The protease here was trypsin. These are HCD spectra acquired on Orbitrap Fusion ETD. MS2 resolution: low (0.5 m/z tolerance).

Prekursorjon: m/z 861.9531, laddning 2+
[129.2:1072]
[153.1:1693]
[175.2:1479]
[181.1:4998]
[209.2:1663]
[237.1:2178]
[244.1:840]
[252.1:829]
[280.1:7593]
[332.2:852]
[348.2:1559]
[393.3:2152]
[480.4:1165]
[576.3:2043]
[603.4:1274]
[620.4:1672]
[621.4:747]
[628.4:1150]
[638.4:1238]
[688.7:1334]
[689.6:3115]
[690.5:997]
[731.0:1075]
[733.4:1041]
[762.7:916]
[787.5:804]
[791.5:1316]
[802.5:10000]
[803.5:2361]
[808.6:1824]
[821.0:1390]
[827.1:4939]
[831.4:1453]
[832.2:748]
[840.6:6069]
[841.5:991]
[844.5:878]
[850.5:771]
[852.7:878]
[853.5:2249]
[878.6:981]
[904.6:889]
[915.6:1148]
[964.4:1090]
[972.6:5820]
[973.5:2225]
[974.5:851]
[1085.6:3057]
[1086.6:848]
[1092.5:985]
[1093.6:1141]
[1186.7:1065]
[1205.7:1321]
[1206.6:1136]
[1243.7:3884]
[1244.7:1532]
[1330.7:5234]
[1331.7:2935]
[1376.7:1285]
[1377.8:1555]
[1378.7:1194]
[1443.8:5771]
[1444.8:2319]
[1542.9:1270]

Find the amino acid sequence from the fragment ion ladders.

Precursor: m/z 861.9531; charge: 2+; neutral mass: 1721.892 Da.

The y series goes from the C-terminus, and its starting value is water plus a proton (19.018):
y1 175.2: +156.2 = R
y? 576.3: +401.1 = residues left unassigned
y? 802.5: +226.2 = a gap, perhaps E + P, or L/I + L/I
y? 915.6: +113.1 = L/I
y? 972.6: +57.0 = G
y? 1085.6: +113.0 = L/I
y? 1186.7: +101.1 = T
y? 1243.7: +57.0 = G
y? 1330.7: +87.0 = S
y? 1443.8: +113.1 = L/I
y? 1542.9: +99.1 = V
Last y ion to whole peptide (MH+): 180.0 = residues left unassigned

We read the b series from the N-terminus, starting from a proton (1.007):
b? 181.1: +180.1 = residues left unassigned
b? 280.1: +99.0 = V
b? 393.3: +113.2 = L/I
b? 480.4: +87.1 = S
b? 638.4: +158.0 = a gap, perhaps A + S, or G + T
b? 808.6: +170.2 = a gap, perhaps A + V, or G + L/I

Result: <gap 180.1>VLSGTLGL<gap 226.2><gap 401.1>R, incomplete where a mass is shown. Leu and Ile weigh the same, so both are written L.

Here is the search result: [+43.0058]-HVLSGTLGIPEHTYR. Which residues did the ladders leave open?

- [+43.0058]-H: calculated 180.065, observed 180.1
- PE: calculated 226.095, observed 226.2
- HTY: calculated 401.170, observed 401.1
Total: 1721.885 Da calculated, 1721.892 Da from the precursor.

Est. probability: 0.90
Fragment matches: 153.1 a1, 175.2 y1, 181.1 b1, 252.1 a2, 280.1 b2, 393.3 b3, 480.4 b4, 576.3 y4, 620.4 b6-H2O, 638.4 b6, 733.4 b7-H2O, 802.5 y6, 803.5 y6 M+1, 808.6 b8, 915.6 y7, 972.6 y8, 973.5 y8 M+1, 1085.6 y9, 1086.6 y9 M+1, 1186.7 y10, 1243.7 y11, 1244.7 y11 M+1, 1330.7 y12, 1331.7 y12 M+1, 1443.8 y13, 1444.8 y13 M+1, 1542.9 y14